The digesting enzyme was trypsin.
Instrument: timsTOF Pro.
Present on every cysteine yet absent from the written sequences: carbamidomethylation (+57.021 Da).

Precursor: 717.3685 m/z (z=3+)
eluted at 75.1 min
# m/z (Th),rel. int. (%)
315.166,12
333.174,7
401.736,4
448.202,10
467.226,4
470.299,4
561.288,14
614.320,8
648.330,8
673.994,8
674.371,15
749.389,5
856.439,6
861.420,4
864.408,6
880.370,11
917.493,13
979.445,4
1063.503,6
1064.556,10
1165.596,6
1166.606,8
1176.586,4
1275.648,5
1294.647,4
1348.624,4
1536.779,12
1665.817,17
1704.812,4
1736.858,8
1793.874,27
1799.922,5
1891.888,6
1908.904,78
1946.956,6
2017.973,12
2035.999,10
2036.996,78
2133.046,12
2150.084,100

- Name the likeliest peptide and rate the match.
  LKDGAELEETFDKIIDEGK [very high, 99%]

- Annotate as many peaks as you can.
  m/z 315.17: y3-H2O
m/z 333.17: y3
m/z 401.74: y7^2
m/z 448.20: y4
m/z 470.30: DKII internal
m/z 561.29: y5
m/z 674.37: y6
m/z 856.44: b8
m/z 917.49: y8
m/z 1064.56: y9
m/z 1294.65: y11
m/z 1348.62: b12
m/z 1536.78: y13
m/z 1665.82: y14
m/z 1736.86: y15
m/z 1793.87: y16
m/z 1891.89: y17-NH3
m/z 1908.90: y17
m/z 1946.96: b17
m/z 2037.00: y18
m/z 2150.08: precursor